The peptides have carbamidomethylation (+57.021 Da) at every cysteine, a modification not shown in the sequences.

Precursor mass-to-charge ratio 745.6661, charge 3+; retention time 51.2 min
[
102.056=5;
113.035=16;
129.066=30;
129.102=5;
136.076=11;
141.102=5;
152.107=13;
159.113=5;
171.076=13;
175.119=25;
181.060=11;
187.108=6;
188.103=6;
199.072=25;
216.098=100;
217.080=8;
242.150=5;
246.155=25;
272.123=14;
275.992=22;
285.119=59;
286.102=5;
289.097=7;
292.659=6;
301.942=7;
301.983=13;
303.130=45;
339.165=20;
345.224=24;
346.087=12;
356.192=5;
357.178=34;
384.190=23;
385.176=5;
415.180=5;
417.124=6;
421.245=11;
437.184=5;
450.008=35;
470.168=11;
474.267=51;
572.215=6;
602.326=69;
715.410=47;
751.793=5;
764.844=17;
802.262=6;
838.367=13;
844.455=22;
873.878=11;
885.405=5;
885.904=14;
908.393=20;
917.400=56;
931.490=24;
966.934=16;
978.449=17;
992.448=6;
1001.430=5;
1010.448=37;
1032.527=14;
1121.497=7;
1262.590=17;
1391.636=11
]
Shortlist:
1. TNSVSAM[Oxidation]HEDDTSELQEVAR [0.99]
Mods: oxidation on M7
Chemical formula: C88H143N27O39S
Theoretical neutral mass: 2233.9757 Da
Precursor mass error: +0.3 ppm
Order taken from the database: T1-N2
Annotated peaks:
E immonium 102.056
int. SV-CO 159.113
y1+ 175.119
int. SV 187.108
a2+ 188.103
b2-NH3+ 199.072
b2+ 216.098
int. DT 217.080
int. LQ 242.150
y2+ 246.155
b3-H2O+ 285.119
b3-NH3+ 286.102
y5-H2O++ 292.659
b3+ 303.130
int. QEV-H2O 339.165
y3+ 345.224
int. QEV 357.178
b4-H2O+ 384.190
b4-NH3+ 385.176
y4+ 474.267
y5+ 602.326
y6+ 715.410
b14-H2O++ 751.793
y13++ 764.844
y14++ 838.367
y7+ 844.455
y15++ 873.878
y16-CH4SO++ 885.405
y16-H2O++ 908.393
y16++ 917.400
y8+ 931.490
y17++ 966.934
y18-CH4SO++ 978.449
y18++ 1010.448
y9+ 1032.527
y11+ 1262.590
y12+ 1391.636

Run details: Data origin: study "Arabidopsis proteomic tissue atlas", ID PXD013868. The sample under study is from Arabidopsis thaliana. Proteolysis was carried out with trypsin. Precursors were fragmented using HCD; instrument: Q Exactive HF.